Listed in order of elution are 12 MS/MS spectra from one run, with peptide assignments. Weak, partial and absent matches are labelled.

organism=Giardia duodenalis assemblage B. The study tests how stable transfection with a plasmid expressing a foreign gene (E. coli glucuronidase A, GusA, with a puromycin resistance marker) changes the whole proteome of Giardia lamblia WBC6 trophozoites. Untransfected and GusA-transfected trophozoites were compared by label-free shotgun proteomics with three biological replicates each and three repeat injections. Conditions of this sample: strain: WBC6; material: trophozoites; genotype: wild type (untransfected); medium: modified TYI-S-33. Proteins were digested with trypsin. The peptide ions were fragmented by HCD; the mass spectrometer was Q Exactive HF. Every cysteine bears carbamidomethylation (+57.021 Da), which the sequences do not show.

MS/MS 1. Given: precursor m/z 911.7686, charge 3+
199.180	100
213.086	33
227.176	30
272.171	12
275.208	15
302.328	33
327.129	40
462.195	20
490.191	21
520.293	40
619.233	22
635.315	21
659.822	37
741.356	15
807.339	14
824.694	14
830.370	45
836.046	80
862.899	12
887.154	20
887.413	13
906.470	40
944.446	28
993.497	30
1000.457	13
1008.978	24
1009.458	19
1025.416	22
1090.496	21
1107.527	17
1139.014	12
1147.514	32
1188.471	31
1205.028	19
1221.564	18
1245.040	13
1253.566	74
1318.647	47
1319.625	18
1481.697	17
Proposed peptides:
1. LLPDNYEYKDYPNNSGTIDMNKK with an M+1 precursor	0.99
Monoisotopic mass: 2731.2799 Da
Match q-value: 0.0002
Order not shown by the fragments: Y8-D10, P12-N13, G16-I18, M20-N21
Annotated peaks:
275.208: y2
520.293: y4
635.315: y5
906.470: y8
993.497: y9
1107.527: y10
1318.647: y12
659.822: y12^2
1481.697: y13
741.356: y13^2
944.446: y16^2
1008.978: y17^2
1090.496: y18^2
1147.514: y19^2
1205.028: y20^2
1253.566: y21^2
836.046: y21^3
227.176: b2
1000.457: y17-NH3^2
1139.014: y19-NH3^2
1245.040: y21-NH3^2
199.180: a2
213.086: int(PD)
327.129: int(PDN)
490.191: int(PDNY)
619.233: int(PDNYE)

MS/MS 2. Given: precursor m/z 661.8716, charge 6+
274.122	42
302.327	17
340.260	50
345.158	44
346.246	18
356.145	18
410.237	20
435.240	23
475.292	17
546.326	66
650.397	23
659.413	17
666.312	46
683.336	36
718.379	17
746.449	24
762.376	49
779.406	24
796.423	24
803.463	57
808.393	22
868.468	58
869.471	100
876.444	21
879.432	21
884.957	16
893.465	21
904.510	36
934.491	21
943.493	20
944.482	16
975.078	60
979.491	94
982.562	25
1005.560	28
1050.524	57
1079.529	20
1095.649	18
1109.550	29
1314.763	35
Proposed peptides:
1. QAKPEEIQQAIQHQGVVMPVVNPKPVITTGSIAEAKK with an M+2 precursor	0.85
2. something else	0.15
Monoisotopic mass: 3963.1616 Da
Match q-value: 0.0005
Order not shown by the fragments: Q1-E6, Q8-V16, V17-M18, P19-K24, P25-I27, A35-K37
Annotated peaks:
346.246: y3
475.292: y4
546.326: y5
659.413: y6
746.449: y7
803.463: y8
904.510: y9
1005.560: y10
1314.763: y13
975.078: y19^2
650.397: y19^3
683.336: b6
796.423: b7
893.465: b16^2
666.312: b6-NH3
779.406: b7-NH3
884.957: b16-NH3^2
934.491: b17-NH3^2
356.145: int(PEE)

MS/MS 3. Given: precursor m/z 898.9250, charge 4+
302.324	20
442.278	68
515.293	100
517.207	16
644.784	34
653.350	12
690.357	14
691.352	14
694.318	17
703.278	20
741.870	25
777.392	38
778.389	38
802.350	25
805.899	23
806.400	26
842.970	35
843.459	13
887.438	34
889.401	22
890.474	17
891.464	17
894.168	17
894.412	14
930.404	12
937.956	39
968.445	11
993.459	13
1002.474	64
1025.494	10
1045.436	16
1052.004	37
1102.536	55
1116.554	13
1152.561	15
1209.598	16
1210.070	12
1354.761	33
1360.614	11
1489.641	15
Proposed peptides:
1. YSEHWVQDKDVTVETYQGFVETYRDPSGVR with an M+2 precursor	0.99
Monoisotopic mass: 3589.6750 Da
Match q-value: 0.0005
Order not shown by the fragments: Y1-H4, G18-D25, P26-R30
Annotated peaks:
515.293: y5
741.870: y13^2
805.899: y14^2
887.438: y15^2
937.956: y16^2
1002.474: y17^2
1052.004: y18^2
1102.536: y19^2
1209.598: y21^2
1025.494: y26^3
517.207: b4
703.278: b5
802.350: b6
930.404: b7
1045.436: b8
644.784: b10^2
694.318: b11^2
993.459: y17-H2O^2
894.168: parent-NH3^4
806.400: y14^2 M+1
894.412: parent-NH3^4 M+1

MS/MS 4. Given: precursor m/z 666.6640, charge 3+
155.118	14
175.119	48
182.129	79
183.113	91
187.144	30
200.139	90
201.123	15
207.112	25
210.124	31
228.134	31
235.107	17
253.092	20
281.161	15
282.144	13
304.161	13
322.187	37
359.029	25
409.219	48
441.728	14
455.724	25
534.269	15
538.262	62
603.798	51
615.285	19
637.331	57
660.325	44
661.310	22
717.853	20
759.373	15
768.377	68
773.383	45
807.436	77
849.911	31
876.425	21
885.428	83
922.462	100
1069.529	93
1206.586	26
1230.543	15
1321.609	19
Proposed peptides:
1. QVAYTLDHFDGLVEAYR with an M+1 precursor	0.99
Monoisotopic mass: 1995.9690 Da
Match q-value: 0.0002
Protein match: Phospholipase B-like (QR46_0481, A0A132NZK5)
Species: Giardia duodenalis
Order not shown by the fragments: Q1-V2, G11-L12, A15-Y16
Annotated peaks:
175.119: y1
409.219: y3
538.262: y4
637.331: y5
807.436: y7
922.462: y8
1069.529: y9
1206.586: y10
603.798: y10^2
1321.609: y11
661.310: y11^2
717.853: y12^2
768.377: y13^2
849.911: y14^2
885.428: y15^2
228.134: b2
759.373: y13-H2O^2
876.425: y15-H2O^2
210.124: b2-H2O
281.161: b3-H2O
282.144: b3-NH3
773.383: b7-H2O
455.724: b8-H2O^2
1230.543: b11-NH3
615.285: b11-H2O^2
200.139: a2
660.325: parent-H2O^3
207.112: int(AY-CO)
235.107: int(AY)
253.092: int(DH)

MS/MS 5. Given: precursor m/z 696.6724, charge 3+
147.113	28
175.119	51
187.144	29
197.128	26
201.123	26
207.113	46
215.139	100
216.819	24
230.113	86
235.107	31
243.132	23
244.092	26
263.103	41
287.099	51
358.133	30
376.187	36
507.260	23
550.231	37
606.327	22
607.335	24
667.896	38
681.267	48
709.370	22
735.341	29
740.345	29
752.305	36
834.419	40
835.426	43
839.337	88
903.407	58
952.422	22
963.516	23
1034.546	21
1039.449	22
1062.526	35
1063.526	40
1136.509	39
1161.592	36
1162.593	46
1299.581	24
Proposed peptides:
1. EIFGNKVYPSISAMMEDR with an M+1 precursor	0.98
Monoisotopic mass: 2085.9863 Da
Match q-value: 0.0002
Protein match: ATP-dependent carboxylate-amine ligase/ ATP-grasp domain protein (QR46_2920, A0A132NSM3)
Species: Giardia duodenalis
Order not shown by the fragments: E1-I2, F3-V7, M15-D17
Annotated peaks:
175.119: y1
550.231: y4
681.267: y5
752.305: y6
839.337: y7
952.422: y8
1039.449: y9
1136.509: y10
1299.581: y11
243.132: b2
215.139: a2

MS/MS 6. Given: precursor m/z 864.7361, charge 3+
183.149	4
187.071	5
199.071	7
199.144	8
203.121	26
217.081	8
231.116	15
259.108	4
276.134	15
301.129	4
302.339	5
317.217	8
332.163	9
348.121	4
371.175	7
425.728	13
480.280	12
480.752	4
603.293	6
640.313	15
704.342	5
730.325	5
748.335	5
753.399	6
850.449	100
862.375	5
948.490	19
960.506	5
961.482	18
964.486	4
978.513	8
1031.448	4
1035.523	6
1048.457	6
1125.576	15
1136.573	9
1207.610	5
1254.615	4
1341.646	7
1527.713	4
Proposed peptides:
1. MVTMDGLNW(+15.99)GESEFQPLCYGLK with an M+1 precursor	0.85
2. something else	0.15
Monoisotopic mass: 2590.1542 Da
Protein match: Elongation factor 1 beta/ guanine nucleotide exchange domain protein/ translation elongation factor (QR46_4195, A0A132NPA1)
Species: Giardia duodenalis
Order not shown by the fragments: M1-V2, M4-L7, G10-E11, G20-K22
Annotated peaks:
317.217: y3
480.280: y4
640.313: y5
753.399: y6
850.449: y7
425.728: y7^2
978.513: y8
1125.576: y9
1254.615: y10
1341.646: y11
1527.713: y13
231.116: b2
332.163: b3
748.335: b7
862.375: b8
961.482: y8-NH3
730.325: b7-H2O
203.121: a2
187.071: int(GE)
199.071: int(ES-H2O)
217.081: int(ES)
276.134: int(FQ)
348.121: int(TMD)
371.175: int(PLC)
704.342: int(PLCYGL)

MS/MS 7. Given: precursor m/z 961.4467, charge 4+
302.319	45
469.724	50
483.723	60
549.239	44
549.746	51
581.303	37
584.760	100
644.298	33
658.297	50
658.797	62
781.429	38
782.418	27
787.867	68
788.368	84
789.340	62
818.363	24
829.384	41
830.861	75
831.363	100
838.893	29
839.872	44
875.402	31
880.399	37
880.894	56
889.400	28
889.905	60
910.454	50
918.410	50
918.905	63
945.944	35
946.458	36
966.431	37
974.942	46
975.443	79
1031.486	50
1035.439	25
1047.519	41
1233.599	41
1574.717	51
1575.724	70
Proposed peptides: unassigned

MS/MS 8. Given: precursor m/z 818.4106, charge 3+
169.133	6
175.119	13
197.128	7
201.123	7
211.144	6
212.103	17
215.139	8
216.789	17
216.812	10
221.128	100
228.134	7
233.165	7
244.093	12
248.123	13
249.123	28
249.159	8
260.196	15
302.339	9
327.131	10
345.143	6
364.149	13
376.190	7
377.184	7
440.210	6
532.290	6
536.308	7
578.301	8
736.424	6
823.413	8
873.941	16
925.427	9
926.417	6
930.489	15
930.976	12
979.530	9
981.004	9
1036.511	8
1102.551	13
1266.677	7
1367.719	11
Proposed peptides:
1. TFDQTLTDYTSSIKDSIFELK with an M+1 precursor	0.99
Monoisotopic mass: 2451.2057 Da
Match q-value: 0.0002
Order not shown by the fragments: T1-F2, D8-Y9, S11-I13, K14-D15, S16-I17, F18-E19, L20-K21
Annotated peaks:
260.196: y2
536.308: y4
736.424: y6
979.530: y8
1266.677: y11
1367.719: y12
823.413: y14^2
873.941: y15^2
930.489: y16^2
981.004: y17^2
1102.551: y19^2
249.123: b2
364.149: b3
1036.511: y18-NH3^2
221.128: a2
197.128: int(TL-H2O)
201.123: int(SI)
215.139: int(TL)
244.093: int(DQ)
327.131: int(DQT-H2O)
345.143: int(DQT)

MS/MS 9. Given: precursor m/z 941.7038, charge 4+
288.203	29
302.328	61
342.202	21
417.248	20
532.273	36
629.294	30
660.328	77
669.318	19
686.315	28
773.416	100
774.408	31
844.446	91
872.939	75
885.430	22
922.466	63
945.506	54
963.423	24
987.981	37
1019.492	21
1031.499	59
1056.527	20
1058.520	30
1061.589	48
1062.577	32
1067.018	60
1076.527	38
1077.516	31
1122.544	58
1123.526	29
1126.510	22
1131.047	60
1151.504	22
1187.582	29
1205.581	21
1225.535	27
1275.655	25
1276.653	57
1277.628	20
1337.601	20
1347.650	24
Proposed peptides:
1. QKEAELDELSNMIQASMVGPDKAAEMTALQDEIR with an M+2 precursor	0.60
2. QKEAELDELSN(+0.98)MIQASMVGPDKAAEMTALQDEIR with an M+1 precursor	0.35
A deamidated peptide is hard to tell from a heavier isotope of the unmodified one.
Annotated peaks, assuming the first:
288.203: y2
417.248: y3
532.273: y4
660.328: y5
773.416: y6
844.446: y7
945.506: y8
1076.527: y9
1205.581: y10
1347.650: y12
872.939: y16^2
922.466: y17^2
987.981: y18^2
1031.499: y19^2
1067.018: y20^2
1131.047: y21^2
1187.582: y22^2
1056.527: b9
629.294: b11^2
1077.516: b30^3
1058.520: y9-H2O
1122.544: y21-NH3^2
1126.510: b10-NH3
686.315: b12-NH3^2
885.430: b16-H2O^2

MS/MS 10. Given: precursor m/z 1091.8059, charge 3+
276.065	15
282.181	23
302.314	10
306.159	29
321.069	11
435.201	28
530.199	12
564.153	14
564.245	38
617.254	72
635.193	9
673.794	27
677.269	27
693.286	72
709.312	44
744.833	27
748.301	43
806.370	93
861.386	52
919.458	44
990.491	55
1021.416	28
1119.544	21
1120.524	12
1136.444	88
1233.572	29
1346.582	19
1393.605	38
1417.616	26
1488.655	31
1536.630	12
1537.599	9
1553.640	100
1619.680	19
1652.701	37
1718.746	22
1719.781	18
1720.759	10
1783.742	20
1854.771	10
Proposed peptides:
1. HGGDYFALCDPLAAMVCCNEAIIEEEMR with an M+2 precursor	0.99
Monoisotopic mass: 3270.3912 Da
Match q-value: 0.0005
Order not shown by the fragments: H1-Y5, M27-R28
Annotated peaks:
306.159: y2
435.201: y3
564.245: y4
693.286: y5
806.370: y6
919.458: y7
990.491: y8
1119.544: y9
1233.572: y10
1393.605: y11
1553.640: y12
1652.701: y13
1783.742: y14
1854.771: y15
530.199: b5
677.269: b6
748.301: b7
861.386: b8
1021.416: b9
1136.444: b10
617.254: b11^2
1346.582: b12
673.794: b12^2
1417.616: b13
709.312: b13^2
1488.655: b14
744.833: b14^2
1619.680: b15
1718.746: b16
276.065: int(CD)
282.181: int(PLA)
321.069: int(CC)
564.153: int(CCNE)

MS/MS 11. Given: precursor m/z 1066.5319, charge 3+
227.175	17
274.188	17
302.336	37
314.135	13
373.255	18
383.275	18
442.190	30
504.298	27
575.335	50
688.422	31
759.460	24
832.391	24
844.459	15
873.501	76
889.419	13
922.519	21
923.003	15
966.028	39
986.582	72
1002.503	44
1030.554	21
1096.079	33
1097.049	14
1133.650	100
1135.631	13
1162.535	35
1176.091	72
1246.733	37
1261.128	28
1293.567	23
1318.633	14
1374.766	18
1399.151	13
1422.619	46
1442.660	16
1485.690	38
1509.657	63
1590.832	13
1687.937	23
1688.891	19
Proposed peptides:
1. RLISSCDGLCMESPSEQLFLNALAMVVR with an M+1 precursor	0.99
Monoisotopic mass: 3195.5549 Da
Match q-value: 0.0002
Order not shown by the fragments: R1-I3, S4-D7, P14-Q17, V27-R28
Annotated peaks:
274.188: y2
373.255: y3
504.298: y4
575.335: y5
688.422: y6
759.460: y7
873.501: y8
986.582: y9
1133.650: y10
1246.733: y11
1687.937: y15
844.459: y15^2
383.275: b3
832.391: b7
889.419: b8
1002.503: b9
1162.535: b10
1293.567: b11
1422.619: b12
1509.657: b13
1399.151: y25-NH3^2
227.175: int(LI)
314.135: int(ESP)
442.190: int(PSEQ)

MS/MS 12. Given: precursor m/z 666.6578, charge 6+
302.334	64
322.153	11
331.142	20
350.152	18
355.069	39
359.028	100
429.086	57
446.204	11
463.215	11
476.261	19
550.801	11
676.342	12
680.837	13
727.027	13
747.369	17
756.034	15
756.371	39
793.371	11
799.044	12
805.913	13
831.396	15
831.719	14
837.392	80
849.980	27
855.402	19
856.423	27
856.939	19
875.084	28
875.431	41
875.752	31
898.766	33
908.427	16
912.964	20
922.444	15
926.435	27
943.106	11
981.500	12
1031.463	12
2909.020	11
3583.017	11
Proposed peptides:
1. YWLSYAAAIAGMAIDESGCHLTHLMEHTLSAYRPR with an M+3 precursor	0.90
Monoisotopic mass: 3990.8968 Da
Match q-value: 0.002
Order not shown by the fragments: Y1-W2, L3-A7, I9-M12, G18-C19, H23-L24, M25-E26, H27-R35
Annotated peaks:
550.801: y9^2
680.837: y11^2
805.913: y13^2
856.423: y14^2
912.964: y15^2
981.500: y16^2
727.027: y18^3
756.034: y19^3
799.044: y20^3
837.392: y21^3
875.084: y22^3
898.766: y23^3
350.152: b2
855.402: b7
926.435: b8
908.427: b8-H2O
322.153: a2
331.142: int(AGMA)
756.371: y19^3 M+1